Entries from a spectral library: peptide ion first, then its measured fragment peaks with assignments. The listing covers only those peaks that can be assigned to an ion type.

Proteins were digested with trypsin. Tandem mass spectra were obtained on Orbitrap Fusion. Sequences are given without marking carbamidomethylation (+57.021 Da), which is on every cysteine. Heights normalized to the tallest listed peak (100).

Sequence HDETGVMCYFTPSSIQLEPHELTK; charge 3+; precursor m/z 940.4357
{120.081, 44} = imm. F
{129.102, 12} = y1-H2O
{133.043, 12} = imm. C(cam)
{136.076, 56} = imm. Y
{147.112, 9} = y1
{221.128, 6} = internal-FT-CO
{235.118, 14} = internal-PH
{248.160, 9} = y2
{249.122, 14} = internal-FT
{253.092, 21} = b2
{254.113, 24} = internal-PSS-H2O
{272.123, 11} = internal-PSS
{361.245, 10} = y3
{364.161, 12} = internal-EPH
{382.134, 7} = b3
{385.660, 11} = b7^2
{468.247, 6} = internal-QLEP
{472.276, 8} = y4-H2O
{477.244, 12} = internal-LEPH
{483.183, 6} = b4
{490.286, 11} = y4
{513.267, 10} = internal-PSSIQ
{539.286, 7} = y9-NH3^2
{540.203, 11} = b5
{578.293, 6} = internal-PHELT
{611.279, 12} = a6
{621.260, 8} = b6-H2O
{627.350, 10} = y5
{639.273, 64} = b6
{671.263, 10} = b11^2
{706.386, 6} = y6-H2O
{724.398, 100} = y6
{739.894, 18} = y13^2
{770.314, 34} = b7
{835.431, 12} = y7-H2O
{853.439, 20} = y7
{930.345, 49} = b8
{966.522, 27} = y8
{1077.565, 23} = y9-NH3
{1093.406, 35} = b9
{1094.580, 20} = y9
{1207.664, 8} = y10
{1240.473, 20} = b10
{1323.500, 15} = b11-H2O
{1341.516, 19} = b11
{1342.521, 21} = b11 iso1
{1478.789, 33} = y13
{1479.787, 42} = y13 iso1
Chance of being right: 99%

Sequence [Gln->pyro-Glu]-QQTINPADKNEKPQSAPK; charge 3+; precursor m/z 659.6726
{129.102, 23} = y1-H2O
{130.086, 7} = y1-NH3
{141.102, 7} = internal-PA-CO
{147.112, 12} = y1
{169.098, 6} = internal-PA
{187.144, 29} = internal-TI-CO
{212.103, 13} = a2
{215.139, 11} = internal-TI
{226.118, 8} = internal-PQ
{226.155, 11} = y2-H2O
{240.098, 39} = b2
{244.165, 65} = y2
{284.124, 8} = internal-PAD
{313.150, 10} = a3
{315.203, 12} = y3
{323.135, 33} = b3-H2O
{324.119, 12} = b3-NH3
{329.181, 7} = internal-TIN
{341.145, 85} = b3
{384.188, 7} = internal-PQSA
{398.165, 6} = internal-NPAD
{402.234, 10} = y4
{412.219, 10} = internal-PADK
{426.234, 17} = a4
{436.219, 17} = b4-H2O
{454.229, 14} = b4
{563.814, 12} = y10^2
{621.327, 12} = y11^2
{627.346, 59} = y6
{655.303, 11} = internal-PADKNE
{656.844, 14} = y12^2
{696.370, 10} = y13-H2O^2
{696.866, 16} = y13-H2O^2 iso1
{705.372, 100} = y13^2
{753.385, 8} = y14-H2O^2
{753.884, 19} = y14-NH3^2
{755.443, 14} = y7
{762.395, 49} = y14^2
{818.938, 13} = y15^2
{869.460, 12} = y16^2
{869.965, 14} = y16^2 iso1
{998.521, 19} = y9
{1241.651, 10} = y11
Chance of being right: 99%

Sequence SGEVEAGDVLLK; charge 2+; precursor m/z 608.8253
{129.102, 12} = y1-H2O
{130.086, 10} = y1-NH3
{145.061, 56} = b2
{147.113, 22} = y1
{187.071, 28} = internal-GE
{201.086, 2} = internal-EA
{201.123, 22} = internal-EV-CO
{211.108, 8} = internal-EV-H2O
{213.159, 4} = internal-VL
{229.118, 20} = internal-EV
{242.186, 4} = y2-H2O
{244.092, 11} = internal-AGD
{246.107, 14} = a3
{256.092, 10} = b3-H2O
{260.196, 24} = y2
{272.124, 12} = internal-GDV
{274.103, 100} = b3
{286.139, 8} = internal-GEV
{328.188, 3} = internal-DVL
{343.161, 12} = internal-AGDV
{345.176, 7} = a4
{357.177, 3} = internal-VEAG
{373.135, 12} = internal-EAGD
{373.172, 4} = b4
{373.280, 26} = y3
{385.206, 14} = internal-GDVL
{472.348, 25} = y4
{484.203, 3} = b5-H2O
{587.376, 4} = y5
{644.396, 27} = y6
{715.434, 53} = y7
{826.468, 15} = y8-H2O
{844.475, 73} = y8
{943.544, 24} = y9
Chance of being right: 99%

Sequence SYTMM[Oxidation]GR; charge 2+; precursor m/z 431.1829
{136.076, 43} = imm. Y
{158.092, 6} = y1-NH3
{175.119, 8} = y1
{215.113, 2} = y2-NH3
{223.107, 100} = a2
{232.140, 7} = y2
{251.102, 6} = b2
{315.177, 14} = y3-CH4SO
{352.150, 1} = b3
{362.148, 2} = y3-NH3
{379.175, 7} = y3
{446.217, 23} = y4-CH4SO
{510.215, 9} = y4
{547.265, 81} = y5-CH4SO
{611.263, 15} = y5
{710.328, 2} = y6-CH4SO
Chance of being right: 99%

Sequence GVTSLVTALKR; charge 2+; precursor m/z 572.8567
{129.102, 83} = a2
{157.097, 25} = b2
{171.076, 4} = internal-TS-H2O
{173.128, 4} = internal-VT-CO
{175.119, 44} = y1
{185.165, 12} = internal-LV-CO
{189.087, 5} = internal-TS
{201.123, 11} = internal-VT
{213.159, 4} = internal-LV
{240.134, 11} = b3-H2O
{258.144, 9} = b3
{284.160, 15} = internal-TSL-H2O
{300.191, 4} = internal-SLV
{302.171, 4} = internal-TSL
{327.165, 12} = b4-H2O
{400.771, 4} = y7^2
{416.295, 4} = y3
{444.288, 7} = y8^2
{487.331, 15} = y4
{588.381, 73} = y5
{669.440, 4} = y6-H2O
{687.450, 100} = y6
{800.535, 35} = y7
{887.566, 45} = y8
{988.613, 40} = y9
Chance of being right: 99%